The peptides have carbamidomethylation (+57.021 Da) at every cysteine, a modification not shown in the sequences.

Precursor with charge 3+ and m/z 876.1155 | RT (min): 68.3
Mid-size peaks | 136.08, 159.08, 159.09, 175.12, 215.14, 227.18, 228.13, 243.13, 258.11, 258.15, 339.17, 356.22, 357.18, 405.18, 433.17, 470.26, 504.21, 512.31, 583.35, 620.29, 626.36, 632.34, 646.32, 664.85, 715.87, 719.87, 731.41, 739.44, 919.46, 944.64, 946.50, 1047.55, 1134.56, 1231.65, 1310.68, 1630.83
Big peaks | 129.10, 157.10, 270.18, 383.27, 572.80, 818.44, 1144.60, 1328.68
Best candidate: (carb)-ILLENLGEASSQPSPTQSVQETVR
P(correct): 0.99
Mods: carbamylation on the N-terminus
Elemental formula: C110H184N32O42
Theoretical neutral mass: 2625.3246 Da
Share of listed intensity explained: 81%
Cleavages seen: 14 of 23
From protein: Intermembrane lipid transfer protein VPS13C (VPS13C, Q709C8)
Stretches of unproven order: G7-Q12, P13-S14, Q20-V23
Matched peaks: 1328.68 is y12, 1144.60 is y10, 270.18 is b2, 157.10 is b1, 129.10 is a1, 383.27 is b3, 572.80 is y10²⁺, 818.44 is y7, 739.44 is b6, 632.34 is y5, 946.50 is y8, 227.18 is int(LL), 512.31 is b4, 731.41 is y6, 243.13 is int(LE), 1047.55 is y9, 1310.68 is y12-H2O, 719.87 is y13-H2O²⁺, 357.18 is int(LEN), 470.26 is int(LLEN), 175.12 is y1, 215.14 is int(LE-CO), 228.13 is int(NL), 664.85 is y12²⁺, 356.22 is int(LLE), 258.11 is int(QE), 159.08 is int(AS), 626.36 is b5, 339.17 is int(LEN-H2O)

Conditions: Sampled organism(s): Homo sapiens. Sample details: clinical group: histologically normal; time: adult; material: monocytes; extract: basic reversed-phase peptide fractionation; method: basic reversed-phase fractionation, LTQ Orbitrap Elite; fraction: 15. Proteolytic enzyme: trypsin. MS2 fragmentation method: HCD.